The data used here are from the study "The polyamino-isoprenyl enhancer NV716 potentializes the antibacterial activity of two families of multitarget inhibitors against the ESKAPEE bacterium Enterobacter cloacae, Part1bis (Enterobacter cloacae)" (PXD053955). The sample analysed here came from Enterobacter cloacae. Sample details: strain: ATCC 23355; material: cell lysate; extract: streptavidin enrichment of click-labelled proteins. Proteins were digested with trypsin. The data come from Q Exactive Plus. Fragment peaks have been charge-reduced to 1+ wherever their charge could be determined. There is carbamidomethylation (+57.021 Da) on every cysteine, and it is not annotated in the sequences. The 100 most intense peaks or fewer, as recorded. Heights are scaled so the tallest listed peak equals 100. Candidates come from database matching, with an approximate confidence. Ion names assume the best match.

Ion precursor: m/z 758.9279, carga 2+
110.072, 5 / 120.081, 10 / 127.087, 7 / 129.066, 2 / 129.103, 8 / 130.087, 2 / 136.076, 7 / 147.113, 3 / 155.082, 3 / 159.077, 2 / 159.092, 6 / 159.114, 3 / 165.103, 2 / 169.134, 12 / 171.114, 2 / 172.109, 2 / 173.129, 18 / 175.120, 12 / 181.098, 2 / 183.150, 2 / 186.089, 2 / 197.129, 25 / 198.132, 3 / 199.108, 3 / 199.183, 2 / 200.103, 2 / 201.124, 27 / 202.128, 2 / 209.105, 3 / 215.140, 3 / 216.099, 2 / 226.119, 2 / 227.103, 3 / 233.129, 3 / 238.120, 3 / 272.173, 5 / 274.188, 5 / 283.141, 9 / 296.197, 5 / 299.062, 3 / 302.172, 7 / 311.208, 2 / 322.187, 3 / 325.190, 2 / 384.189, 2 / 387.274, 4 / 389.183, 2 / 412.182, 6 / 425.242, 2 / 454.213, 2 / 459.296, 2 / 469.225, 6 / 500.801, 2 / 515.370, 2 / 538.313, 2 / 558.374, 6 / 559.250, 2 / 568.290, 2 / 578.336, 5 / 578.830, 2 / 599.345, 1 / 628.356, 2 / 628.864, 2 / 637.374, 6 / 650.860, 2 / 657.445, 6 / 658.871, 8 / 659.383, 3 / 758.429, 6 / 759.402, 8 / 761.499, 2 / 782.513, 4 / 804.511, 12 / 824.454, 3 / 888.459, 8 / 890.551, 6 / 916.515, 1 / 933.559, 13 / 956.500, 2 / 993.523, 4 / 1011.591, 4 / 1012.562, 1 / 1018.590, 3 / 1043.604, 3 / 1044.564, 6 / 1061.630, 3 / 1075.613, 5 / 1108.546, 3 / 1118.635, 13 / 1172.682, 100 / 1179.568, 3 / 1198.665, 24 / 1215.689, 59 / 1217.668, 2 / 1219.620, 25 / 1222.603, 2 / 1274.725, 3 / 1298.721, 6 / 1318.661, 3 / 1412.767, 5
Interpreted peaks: Imm-F at 120.081, a2 at 173.129, y1 at 175.120, b2 at 201.124, b2 M+1 at 202.128, y2 at 274.188, internal PGQ at 283.141, b3 at 302.172, internal TPGQ at 384.189, y3 at 387.274, internal PGQE at 412.182, y4 at 558.374, internal PGQEF at 559.250, y10-H2O++ at 599.345, y5 at 657.445, y11++ at 658.871, y6 at 804.511, y7 at 933.559, y8-H2O at 1043.604, y9 at 1118.635, y10-NH3 at 1198.665, y10 at 1215.689, y11-H2O at 1298.721
Putative peptide: SLTPGQEFVK(carb)IVR (prob. 90%)
Modified residues: carbamylation on K10
Elemental formula: C68H113N19O20
Bonds covered: 10 of 12
Protein match: Signal recognition particle protein (ffh, A0A1B3F462)
Residues: 67-79
Species: Enterobacter cloacae
Precursor neutral mass: 1515.841 Da